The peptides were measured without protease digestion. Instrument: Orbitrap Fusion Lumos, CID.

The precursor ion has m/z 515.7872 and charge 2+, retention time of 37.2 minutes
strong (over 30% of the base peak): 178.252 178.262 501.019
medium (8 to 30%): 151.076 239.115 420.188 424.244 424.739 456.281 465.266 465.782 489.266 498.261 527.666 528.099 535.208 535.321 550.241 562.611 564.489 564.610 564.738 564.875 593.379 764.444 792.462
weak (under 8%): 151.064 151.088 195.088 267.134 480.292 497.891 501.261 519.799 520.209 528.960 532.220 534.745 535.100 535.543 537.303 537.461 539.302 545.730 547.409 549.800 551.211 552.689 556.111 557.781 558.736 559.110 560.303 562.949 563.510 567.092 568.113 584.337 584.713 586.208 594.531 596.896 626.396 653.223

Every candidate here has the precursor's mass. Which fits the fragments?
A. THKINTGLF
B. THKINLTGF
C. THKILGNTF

THKILGNTF, candidate C.

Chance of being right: 99%
Marked peaks: 239.12 b2; 267.13 y2; 420.19 y4-18; 424.24 b8-18^2; 424.74 b8-17^2; 465.27 y8^2; 480.29 b4; 593.38 b5; 764.44 b7; 792.46 y7